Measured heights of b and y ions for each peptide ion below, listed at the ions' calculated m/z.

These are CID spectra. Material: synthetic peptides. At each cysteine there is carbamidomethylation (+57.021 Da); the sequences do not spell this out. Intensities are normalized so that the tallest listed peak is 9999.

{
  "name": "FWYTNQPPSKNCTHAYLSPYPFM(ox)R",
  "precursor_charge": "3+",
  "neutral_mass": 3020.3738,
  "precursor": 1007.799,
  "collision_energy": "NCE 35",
  "moz": [334.15, 497.22, 566.28, 598.27, 699.34, 712.31, 729.34, 749.86, 762.34, 812.86, 826.39, 829.88, 840.37, 881.39, 886.90, 913.42, 916.91, 937.42, 950.95, 994.46, 998.44, 1026.51, 1034.47, 1042.99, 1054.99, 1091.51, 1098.50, 1147.03, 1155.54, 1189.57, 1212.56, 1228.56, 1249.60, 1260.61, 1263.09, 1344.62, 1397.67, 1424.14, 1624.72],
  "abundance": [400, 400, 400, 200, 400, 400, 300, 200, 1200, 300, 3000, 100, 1500, 1400, 400, 3100, 2600, 300, 300, 400, 900, 1300, 100, 800, 2900, 9999, 1999, 1500, 300, 1800, 800, 700, 100, 1000, 700, 1100, 300, 200, 200],
  "label": ["b2", "b3", "y4", "b4", "y11^2", "b5", "y5", "y12^2", "b12^2", "b13^2", "y6", "y13^2", "b6", "b14^2", "y14^2", "y7", "b15^2", "b7", "y15^2", "y16^2", "b16^2", "y8", "b8", "y17^2", "b17^2", "y18^2", "b18^2", "b19^2", "y19^2", "y9", "y20^2", "b20^2", "b10", "y10", "y21^2", "y22^2", "y11", "b23^2", "b13"]
}

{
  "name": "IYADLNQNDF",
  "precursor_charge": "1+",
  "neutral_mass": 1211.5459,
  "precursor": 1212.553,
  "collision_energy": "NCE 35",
  "moz": [395.16, 463.22, 523.21, 576.30, 637.26, 690.35, 750.34, 818.40, 865.37, 932.45, 936.41, 1047.47, 1099.47],
  "abundance": [300, 700, 1200, 1100, 4799, 2800, 1800, 4599, 1500, 3300, 4099, 9999, 600],
  "label": ["y3", "b4", "y4", "b5", "y5", "b6", "y6", "b7", "y7", "b8", "y8", "b9", "y9"]
}

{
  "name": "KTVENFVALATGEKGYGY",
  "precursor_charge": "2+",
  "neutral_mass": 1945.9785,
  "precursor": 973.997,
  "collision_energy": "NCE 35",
  "moz": [329.22, 402.17, 458.26, 459.19, 473.22, 501.78, 529.76, 537.30, 572.30, 587.28, 587.83, 614.81, 616.34, 680.86, 716.33, 719.37, 744.91, 745.37, 773.35, 809.89, 818.44, 854.95, 859.43, 874.39, 883.46, 889.48, 909.95, 945.43, 1002.56, 1058.52, 1073.60, 1129.55, 1174.65, 1228.62, 1231.67, 1360.71, 1375.69, 1488.81, 1489.73, 1545.83, 1618.77, 1717.84, 1818.89],
  "abundance": [200, 200, 600, 400, 500, 200, 200, 600, 600, 3999, 1400, 200, 200, 100, 900, 1300, 500, 500, 7001, 300, 4599, 8197, 400, 8598, 3200, 4099, 500, 9999, 6699, 5400, 5400, 9101, 3100, 3798, 900, 3100, 1600, 1200, 2900, 200, 900, 700, 700],
  "label": ["b3", "y3", "b4", "y4", "y9^2", "b9^2", "y10^2", "b10^2", "b5", "y5", "b11^2", "y12^2", "b12^2", "b13^2", "y6", "b6", "b14^2", "y14^2", "y7", "y15^2", "b7", "b16^2", "y16^2", "y8", "b17^2", "b8", "y17^2", "y9", "b9", "y10", "b10", "y11", "b11", "y12", "b12", "b13", "y13", "b14", "y14", "b15", "y15", "y16", "y17"]
}

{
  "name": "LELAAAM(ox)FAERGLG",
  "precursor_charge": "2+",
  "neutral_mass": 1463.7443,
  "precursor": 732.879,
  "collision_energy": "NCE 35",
  "moz": [402.25, 498.29, 531.29, 602.33, 610.31, 611.82, 638.82, 676.34, 695.36, 716.36, 749.39, 863.43, 896.43, 934.47, 967.47, 1038.50, 1063.51, 1109.54, 1219.61, 1276.64],
  "abundance": [400, 200, 300, 500, 2400, 300, 9999, 300, 5400, 300, 200, 200, 200, 300, 300, 200, 300, 100, 300, 1100],
  "label": ["y4", "b5", "y5", "y6", "b11^2", "y12^2", "b12^2", "y13^2", "b13^2", "b7", "y7", "b8", "y8", "b9", "y9", "y10", "b10", "y11", "b11", "b12"]
}

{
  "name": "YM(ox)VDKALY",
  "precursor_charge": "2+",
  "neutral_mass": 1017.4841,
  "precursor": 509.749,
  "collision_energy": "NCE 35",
  "moz": [182.08, 295.17, 311.11, 362.67, 366.20, 410.17, 419.21, 428.22, 494.30, 525.20, 609.32, 653.30, 708.39, 724.33, 837.42, 855.43],
  "abundance": [3899, 1200, 3601, 300, 100, 1300, 2300, 1200, 400, 300, 1999, 500, 8598, 2199, 9999, 600],
  "label": ["y1", "y2", "b2", "b6^2", "y3", "b3", "b7^2", "y7^2", "y4", "b4", "y5", "b5", "y6", "b6", "b7", "y7"]
}

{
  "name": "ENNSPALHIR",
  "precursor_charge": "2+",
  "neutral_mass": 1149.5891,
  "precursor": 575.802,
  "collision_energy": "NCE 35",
  "moz": [175.12, 244.09, 288.20, 353.72, 358.14, 397.24, 425.26, 445.17, 454.26, 488.75, 511.28, 538.35, 542.22, 609.38, 613.26, 706.44, 726.34, 793.47, 863.40, 907.51, 976.48, 1021.55],
  "abundance": [1600, 1600, 1999, 1600, 800, 800, 3999, 2400, 1600, 1600, 4399, 2800, 1600, 1200, 800, 9999, 800, 1999, 800, 1200, 1200, 400],
  "label": ["y1", "b2", "y2", "y6^2", "b3", "y7^2", "y3", "b4", "y8^2", "b9^2", "y9^2", "y4", "b5", "y5", "b6", "y6", "b7", "y7", "b8", "y8", "b9", "y9"]
}

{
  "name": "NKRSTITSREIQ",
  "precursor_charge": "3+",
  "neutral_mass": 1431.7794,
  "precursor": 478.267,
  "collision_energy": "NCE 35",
  "moz": [147.08, 243.15, 260.16, 294.17, 350.71, 367.20, 399.25, 401.23, 423.74, 444.75, 486.28, 522.80, 545.30, 587.33, 595.83, 632.34, 643.86, 659.88, 700.41, 733.38, 846.47],
  "abundance": [1183, 215, 323, 430, 1505, 968, 215, 860, 752, 538, 323, 323, 645, 4301, 3010, 3440, 9999, 860, 1290, 6987, 323],
  "label": ["y1", "b2", "y2", "b5^2", "b6^2", "y6^2", "b3", "b7^2", "y7^2", "b8^2", "b4", "b9^2", "y4", "b5", "y10^2", "y5", "b11^2", "y11^2", "b6", "y6", "y7"]
}

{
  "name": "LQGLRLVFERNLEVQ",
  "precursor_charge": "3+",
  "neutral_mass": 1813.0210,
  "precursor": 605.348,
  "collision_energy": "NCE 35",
  "moz": [242.15, 246.14, 720.43, 784.95, 786.95, 834.48],
  "abundance": [100, 400, 1400, 4699, 1899, 9999],
  "label": ["b2", "y2", "b12^2", "b13^2", "y13^2", "b14^2"]
}